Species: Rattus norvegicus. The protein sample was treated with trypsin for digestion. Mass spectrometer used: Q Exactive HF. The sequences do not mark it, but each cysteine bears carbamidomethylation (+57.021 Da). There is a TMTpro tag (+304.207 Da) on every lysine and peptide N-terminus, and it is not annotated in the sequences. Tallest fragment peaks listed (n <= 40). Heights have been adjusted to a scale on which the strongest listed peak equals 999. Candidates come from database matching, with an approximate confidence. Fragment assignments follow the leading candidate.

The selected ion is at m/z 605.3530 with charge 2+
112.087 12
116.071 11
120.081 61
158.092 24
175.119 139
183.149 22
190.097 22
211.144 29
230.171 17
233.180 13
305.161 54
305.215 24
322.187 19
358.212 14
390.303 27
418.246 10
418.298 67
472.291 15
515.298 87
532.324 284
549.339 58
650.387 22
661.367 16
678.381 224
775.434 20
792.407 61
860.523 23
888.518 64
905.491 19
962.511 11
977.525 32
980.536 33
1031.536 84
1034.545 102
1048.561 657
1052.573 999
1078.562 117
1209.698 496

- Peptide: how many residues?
  It has 7 residues.

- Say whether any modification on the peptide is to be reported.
  No, none to report.

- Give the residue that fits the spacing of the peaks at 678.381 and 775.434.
  The residue mass of proline (P) is 97.053, which matches the gap of 97.053.

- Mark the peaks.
  175.119 -> y1, 322.187 -> y2, 532.324 -> y4, 661.367 -> y5, 792.407 -> y6, 418.298 -> b1, 549.339 -> b2, 678.381 -> b3, 775.434 -> b4, 888.518 -> b5, 158.092 -> y1-NH3, 305.161 -> y2-NH3, 418.246 -> y3-NH3, 515.298 -> y4-NH3, 390.303 -> a1, 650.387 -> a3, 860.523 -> a5, 1209.698 -> prec, 358.212 -> int. PLF, 112.087 -> R-NH3 immonium, 120.081 -> F immonium, 305.215 -> whole tag

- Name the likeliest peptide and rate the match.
  IMEPLFR (confidence 99%)

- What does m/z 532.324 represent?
  The m/z 532.324 peak is y4, meaning the last 4 residues (PLFR), charge 1+.

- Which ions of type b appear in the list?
  b1, b2, b3, b4 and b5.

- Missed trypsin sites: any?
  The peptide contains none.